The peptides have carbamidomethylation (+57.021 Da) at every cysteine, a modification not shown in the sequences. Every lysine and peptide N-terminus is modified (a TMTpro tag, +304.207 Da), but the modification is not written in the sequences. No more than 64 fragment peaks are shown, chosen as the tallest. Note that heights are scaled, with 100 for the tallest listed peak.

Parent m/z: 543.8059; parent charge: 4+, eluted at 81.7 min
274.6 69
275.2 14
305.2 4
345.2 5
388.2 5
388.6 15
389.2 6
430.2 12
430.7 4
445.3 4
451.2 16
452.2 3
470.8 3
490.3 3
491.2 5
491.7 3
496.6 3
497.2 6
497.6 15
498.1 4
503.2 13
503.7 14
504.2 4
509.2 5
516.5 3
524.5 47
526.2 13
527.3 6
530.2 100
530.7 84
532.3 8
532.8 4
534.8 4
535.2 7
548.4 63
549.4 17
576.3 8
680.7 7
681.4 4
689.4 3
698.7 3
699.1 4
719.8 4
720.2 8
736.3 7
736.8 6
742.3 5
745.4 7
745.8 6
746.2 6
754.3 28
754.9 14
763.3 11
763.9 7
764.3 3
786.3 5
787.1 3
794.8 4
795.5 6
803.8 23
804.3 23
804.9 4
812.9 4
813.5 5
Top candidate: AAELSTDAFEVSVPK [probable, 90%]
Chemical formula: C85[13C]14H160N18[15N]4O31; Mass error: -1.2 ppm; Intensity explained: 42%; Bond coverage: 5 of 14; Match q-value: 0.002; Protein: Radical SAM domain protein (KY5_6968c, A0A291QKE9); Protein positions: 266-280; Protein's organism: Streptomyces formicae; Observed mass: 2171.194 Da; Residues the ladder does not order: A1-E3, S5-S12
Ions assigned: 274.6 y2++; 451.2 y1; 452.2 y1 isotope; 530.2 y2-H2O; 548.4 y2; 549.4 y2 isotope; 576.3 b3; 689.4 b4; 754.3 b12-H2O++; 763.3 b12++; 803.8 b13-H2O++

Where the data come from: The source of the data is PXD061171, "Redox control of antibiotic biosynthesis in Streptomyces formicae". Organism(s): Streptomyces formicae. Conditions of this sample: material: whole-cell biomass; medium: SFM agar; time: 5 days growth. The protease used was trypsin. Fragment spectra were generated by CID and measured on Orbitrap Eclipse. Fragment tolerance: 0.5 m/z.